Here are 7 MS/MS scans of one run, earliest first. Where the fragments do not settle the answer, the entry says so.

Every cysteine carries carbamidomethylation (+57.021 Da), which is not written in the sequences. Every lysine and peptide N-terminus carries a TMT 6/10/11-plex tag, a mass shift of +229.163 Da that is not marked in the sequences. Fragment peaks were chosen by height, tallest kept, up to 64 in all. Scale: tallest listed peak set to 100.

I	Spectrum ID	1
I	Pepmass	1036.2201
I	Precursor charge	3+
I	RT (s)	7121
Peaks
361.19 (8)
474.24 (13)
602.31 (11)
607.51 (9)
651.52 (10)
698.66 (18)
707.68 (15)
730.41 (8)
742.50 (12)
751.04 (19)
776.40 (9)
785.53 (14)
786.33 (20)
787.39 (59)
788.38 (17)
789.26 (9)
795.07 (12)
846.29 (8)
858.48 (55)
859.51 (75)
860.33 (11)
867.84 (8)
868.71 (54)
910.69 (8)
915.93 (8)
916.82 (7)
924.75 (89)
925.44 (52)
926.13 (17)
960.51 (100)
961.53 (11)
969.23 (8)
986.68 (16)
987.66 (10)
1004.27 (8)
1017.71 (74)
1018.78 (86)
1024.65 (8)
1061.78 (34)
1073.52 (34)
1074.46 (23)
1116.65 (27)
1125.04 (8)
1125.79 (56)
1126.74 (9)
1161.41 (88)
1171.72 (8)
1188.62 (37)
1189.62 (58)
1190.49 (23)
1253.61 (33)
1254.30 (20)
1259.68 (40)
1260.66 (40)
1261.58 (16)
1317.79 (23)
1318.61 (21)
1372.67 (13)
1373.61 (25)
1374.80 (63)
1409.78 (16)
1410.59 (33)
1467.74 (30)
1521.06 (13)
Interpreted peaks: 361.19 = y3, 474.24 = y4, 602.31 = y5, 730.41 = y6, 787.39 = y7, 858.48 = y8, 986.68 = y9, 1073.52 = y10, 1188.62 = y11, 1259.68 = y12, 1372.67 = y13, 607.51 = b7^2+, 707.68 = b9^2+, 751.04 = b10^2+, 867.84 = b12^2+, 924.75 = b13^2+, 960.51 = b14^2+, 1125.04 = b17^2+, 1189.62 = b19^2+, 1253.61 = b20^2+, 1373.61 = b22^2+, 1171.72 = y11-NH3, 1017.71 = b15^2+ or b5, 788.38 = y7 13C, 987.66 = y9 13C, 1074.46 = y10 13C
Putative peptide: KEEATPVSLSSFLADSQAGQQLAN(deam)R (prob. 0.35) or KEEATPVSLSSFLADSQAGQ(deam)QLANR (prob. 0.25) or KEEATPVSLSSFLADSQAGQQ(deam)LANR (prob. 0.20) or KEEATPVSLSSFLADSQ(deam)AGQQLANR (prob. 0.10)
Positional isomers that this scan does not fully resolve.
Protein's organism: Paratrimastix pyriformis; Neutral mass: 3105.638 Da

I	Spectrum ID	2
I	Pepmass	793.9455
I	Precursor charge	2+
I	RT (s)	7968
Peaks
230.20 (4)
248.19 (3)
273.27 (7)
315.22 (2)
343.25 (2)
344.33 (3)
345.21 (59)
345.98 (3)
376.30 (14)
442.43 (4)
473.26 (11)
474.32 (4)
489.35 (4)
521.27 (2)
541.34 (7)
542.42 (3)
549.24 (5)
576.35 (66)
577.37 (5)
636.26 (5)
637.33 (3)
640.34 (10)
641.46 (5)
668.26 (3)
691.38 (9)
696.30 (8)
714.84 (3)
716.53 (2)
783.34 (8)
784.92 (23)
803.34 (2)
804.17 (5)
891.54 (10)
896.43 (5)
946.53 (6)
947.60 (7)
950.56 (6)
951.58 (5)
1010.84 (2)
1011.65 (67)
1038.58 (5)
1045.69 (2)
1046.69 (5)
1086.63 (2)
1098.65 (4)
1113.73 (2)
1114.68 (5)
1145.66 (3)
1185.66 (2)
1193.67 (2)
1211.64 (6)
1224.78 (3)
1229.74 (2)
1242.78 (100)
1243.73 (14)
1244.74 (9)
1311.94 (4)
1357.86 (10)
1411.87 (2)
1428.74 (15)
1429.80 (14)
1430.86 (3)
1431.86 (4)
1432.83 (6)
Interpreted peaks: 376.30 = y1, 489.35 = y2, 576.35 = y3, 691.38 = y4, 891.54 = y6, 1038.58 = y7, 1185.66 = y8, 1242.78 = y9, 345.21 = b1, 549.24 = b3, 696.30 = b4, 783.34 = b5, 896.43 = b6, 1011.65 = b7, 1098.65 = b8, 1211.64 = b9, 1224.78 = y9-H2O, 1193.67 = b9-H2O, 521.27 = a3, 784.92 = prec-H2O^2+, 577.37 = y3 13C, 1243.73 = y9 13C
Putative peptide: N(deam)GFFSIDSLK (prob. 0.98)
Explained intensity: 67%; Protein's organism: Paratrimastix pyriformis; Neutral mass: 1585.876 Da

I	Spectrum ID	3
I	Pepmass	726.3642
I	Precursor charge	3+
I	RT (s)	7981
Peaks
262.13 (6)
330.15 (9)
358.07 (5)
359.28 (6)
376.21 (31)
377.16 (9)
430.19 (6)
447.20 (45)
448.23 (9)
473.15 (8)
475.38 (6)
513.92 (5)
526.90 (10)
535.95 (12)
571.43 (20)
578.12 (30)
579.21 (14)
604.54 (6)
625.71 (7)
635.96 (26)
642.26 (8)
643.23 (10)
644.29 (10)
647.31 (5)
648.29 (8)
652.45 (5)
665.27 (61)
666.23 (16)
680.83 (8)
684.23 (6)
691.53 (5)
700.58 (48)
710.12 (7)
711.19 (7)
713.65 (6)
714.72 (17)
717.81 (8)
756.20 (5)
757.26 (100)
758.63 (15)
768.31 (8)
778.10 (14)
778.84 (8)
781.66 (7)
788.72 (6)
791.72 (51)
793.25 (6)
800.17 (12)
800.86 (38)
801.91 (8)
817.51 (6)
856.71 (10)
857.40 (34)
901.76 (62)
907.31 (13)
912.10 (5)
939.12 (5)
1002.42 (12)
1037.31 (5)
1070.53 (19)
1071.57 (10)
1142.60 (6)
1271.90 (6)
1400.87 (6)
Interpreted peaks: 262.13 = y2, 376.21 = y3, 447.20 = y4, 578.12 = y5, 665.27 = y6, 778.10 = y7, 907.31 = y8, 768.31 = y14^2+, 642.26 = b3, 1070.53 = b7, 535.95 = b7^2+, 571.43 = b8^2+, 635.96 = b9^2+, 700.58 = b10^2+, 800.86 = b12^2+, 901.76 = b14^2+, 1002.42 = b16^2+, 358.07 = y3-H2O, 430.19 = y4-NH3, 647.31 = y6-H2O, 648.29 = y6-NH3, 791.72 = b12-H2O^2+, 757.26 = b4 or b11^2+, 377.16 = y3 13C, 448.23 = y4 13C, 579.21 = y5 13C, 666.23 = y6 13C, 1071.57 = b7 13C
Putative peptide: IWLDPSEAQ(deam)EISMANSR (prob. 0.80) or something unlisted (prob. 0.20)
Neutral mass: 2176.071 Da

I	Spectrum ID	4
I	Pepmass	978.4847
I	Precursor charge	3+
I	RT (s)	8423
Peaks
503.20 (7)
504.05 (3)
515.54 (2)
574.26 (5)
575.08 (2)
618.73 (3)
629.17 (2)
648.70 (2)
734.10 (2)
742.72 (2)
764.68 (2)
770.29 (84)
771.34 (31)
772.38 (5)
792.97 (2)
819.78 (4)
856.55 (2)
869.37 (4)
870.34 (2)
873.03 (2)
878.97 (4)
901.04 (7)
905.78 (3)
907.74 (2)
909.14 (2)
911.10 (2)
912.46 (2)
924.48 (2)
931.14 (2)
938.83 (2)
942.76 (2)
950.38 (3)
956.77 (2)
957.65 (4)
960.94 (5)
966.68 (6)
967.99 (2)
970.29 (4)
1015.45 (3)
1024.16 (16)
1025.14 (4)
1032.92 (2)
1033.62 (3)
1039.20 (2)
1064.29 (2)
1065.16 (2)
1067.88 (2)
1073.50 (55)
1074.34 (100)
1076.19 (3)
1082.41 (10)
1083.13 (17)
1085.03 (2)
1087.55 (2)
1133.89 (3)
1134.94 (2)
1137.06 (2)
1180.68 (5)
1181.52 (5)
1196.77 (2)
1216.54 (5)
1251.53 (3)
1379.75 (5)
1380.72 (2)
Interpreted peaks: 503.20 = y4, 574.26 = y5, 770.29 = y7, 869.37 = y8, 1379.75 = b10, 901.04 = b14^2+, 1032.92 = b16^2+, 1082.41 = b17^2+, 1180.68 = b19^2+, 1024.16 = b16-H2O^2+, 1073.50 = b17-H2O^2+, 504.05 = y4 13C, 575.08 = y5 13C, 771.34 = y7 13C, 870.34 = y8 13C, 1380.72 = b10 13C
Putative peptide: ATLLYDCIAQ(deam)SNGYYTVPVAPACR (prob. 0.15) or ATLLYDCIAQSN(deam)GYYTVPVAPACR (prob. 0.15) or something unlisted (prob. 0.70)
Positional isomers that this scan does not fully resolve.
Neutral mass: 2932.432 Da

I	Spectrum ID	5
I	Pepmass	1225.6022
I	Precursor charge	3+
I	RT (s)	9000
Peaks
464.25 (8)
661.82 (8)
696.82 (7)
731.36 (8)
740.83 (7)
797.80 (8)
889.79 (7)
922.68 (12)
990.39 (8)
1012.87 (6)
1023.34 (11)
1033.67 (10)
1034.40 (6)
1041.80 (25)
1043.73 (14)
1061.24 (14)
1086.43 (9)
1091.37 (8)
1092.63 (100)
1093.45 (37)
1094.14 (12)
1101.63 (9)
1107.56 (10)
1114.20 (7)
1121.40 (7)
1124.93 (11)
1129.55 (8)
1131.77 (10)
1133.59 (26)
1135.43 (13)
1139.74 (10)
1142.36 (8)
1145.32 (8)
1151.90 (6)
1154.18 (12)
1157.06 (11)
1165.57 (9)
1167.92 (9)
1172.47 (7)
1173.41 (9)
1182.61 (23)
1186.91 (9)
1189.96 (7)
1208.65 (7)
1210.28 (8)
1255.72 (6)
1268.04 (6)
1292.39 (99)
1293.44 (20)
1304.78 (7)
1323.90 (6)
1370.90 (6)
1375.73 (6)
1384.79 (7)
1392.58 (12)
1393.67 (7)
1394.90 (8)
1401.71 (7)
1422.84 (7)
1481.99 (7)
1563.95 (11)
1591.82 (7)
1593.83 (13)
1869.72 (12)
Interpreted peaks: 1182.61 = y9, 1392.58 = y11, 696.82 = y11^2+, 1593.83 = y13, 1292.39 = y22^2+, 1092.63 = b8, 1041.80 = b17^2+, 1165.57 = y9-NH3, 1093.45 = b8 13C, 1393.67 = y11 13C
Putative peptide: YLLN(deam)GAMVPWSGAYDNVNSPICTSQDASGK (prob. 0.45) or something unlisted (prob. 0.55)
Neutral mass: 3673.785 Da

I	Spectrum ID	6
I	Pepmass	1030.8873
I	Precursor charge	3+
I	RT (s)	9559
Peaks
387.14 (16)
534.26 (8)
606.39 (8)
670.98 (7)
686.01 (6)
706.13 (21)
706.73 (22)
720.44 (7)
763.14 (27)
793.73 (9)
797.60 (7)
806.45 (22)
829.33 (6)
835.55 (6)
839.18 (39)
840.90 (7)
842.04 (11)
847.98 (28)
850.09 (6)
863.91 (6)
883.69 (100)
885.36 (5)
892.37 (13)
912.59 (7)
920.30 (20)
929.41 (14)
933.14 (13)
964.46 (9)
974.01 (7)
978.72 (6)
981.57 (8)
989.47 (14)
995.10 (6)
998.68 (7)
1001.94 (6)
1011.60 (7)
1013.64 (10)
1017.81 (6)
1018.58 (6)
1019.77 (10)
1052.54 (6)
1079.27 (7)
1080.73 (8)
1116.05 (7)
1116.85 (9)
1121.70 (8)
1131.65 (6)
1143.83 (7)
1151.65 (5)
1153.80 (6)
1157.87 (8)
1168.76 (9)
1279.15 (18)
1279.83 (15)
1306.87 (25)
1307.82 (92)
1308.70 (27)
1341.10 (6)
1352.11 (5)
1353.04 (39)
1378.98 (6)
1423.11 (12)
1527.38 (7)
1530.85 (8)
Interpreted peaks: 387.14 = y3, 534.26 = y4, 1052.54 = y8, 1307.82 = y11, 670.98 = b10^2+, 706.73 = b11^2+, 763.14 = b12^2+, 806.45 = b13^2+, 892.37 = b15^2+, 1279.15 = b22^2+, 1353.04 = b23^2+, 797.60 = b13-H2O^2+, 847.98 = b14-H2O^2+, 883.69 = b15-H2O^2+ or y24^3+, 1308.70 = y11 13C
Putative peptide: VLFTHVADVEALSTAPGTYLQ(deam)LFPDR (prob. 0.80) or something unlisted (prob. 0.20)
Neutral mass: 3089.640 Da

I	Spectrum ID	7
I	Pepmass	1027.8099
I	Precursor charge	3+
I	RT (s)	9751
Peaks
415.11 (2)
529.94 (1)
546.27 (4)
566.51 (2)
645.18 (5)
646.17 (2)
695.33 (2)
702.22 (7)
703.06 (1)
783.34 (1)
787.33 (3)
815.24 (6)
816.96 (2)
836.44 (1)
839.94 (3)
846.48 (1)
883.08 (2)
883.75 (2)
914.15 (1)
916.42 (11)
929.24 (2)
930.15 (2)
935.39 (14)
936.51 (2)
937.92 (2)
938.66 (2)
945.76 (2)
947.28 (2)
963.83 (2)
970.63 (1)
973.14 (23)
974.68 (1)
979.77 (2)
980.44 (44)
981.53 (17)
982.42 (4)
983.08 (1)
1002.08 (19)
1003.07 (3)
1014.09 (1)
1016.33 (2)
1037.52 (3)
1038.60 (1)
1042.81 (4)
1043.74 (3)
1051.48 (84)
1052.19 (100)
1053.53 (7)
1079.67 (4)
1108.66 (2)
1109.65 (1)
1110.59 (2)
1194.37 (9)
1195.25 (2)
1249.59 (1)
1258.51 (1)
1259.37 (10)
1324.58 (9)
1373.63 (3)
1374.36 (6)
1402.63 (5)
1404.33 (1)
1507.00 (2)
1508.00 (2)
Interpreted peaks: 980.44 = y9, 1079.67 = y10, 787.33 = b6, 916.42 = b7, 937.92 = b15^2+, 1002.08 = b16^2+, 1051.48 = b17^2+, 1194.37 = b20^2+, 1373.63 = b23^2+, 981.53 = y9 13C
Putative peptide: DAAGGWETFEMANHQQVPGMEMVGIF (prob. 0.90)
Explained intensity: 42%; Protein's organism: Paratrimastix pyriformis; Neutral mass: 3080.408 Da; Specificity: one end was not made by the enzyme

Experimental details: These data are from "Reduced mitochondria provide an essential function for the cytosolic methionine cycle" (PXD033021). Sample origin: Paratrimastix pyriformis. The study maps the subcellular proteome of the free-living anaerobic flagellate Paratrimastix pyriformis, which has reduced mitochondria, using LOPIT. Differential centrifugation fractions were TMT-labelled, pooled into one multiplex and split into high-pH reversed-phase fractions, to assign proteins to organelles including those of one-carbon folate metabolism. Conditions of this sample: material: cells; tmt channels: differential centrifugation subcellular fractions (LOPIT). Digestion protease: trypsin. MS instrument: Orbitrap Fusion | fragmentation: CID. Fragment m/z values are accurate only to about 0.5.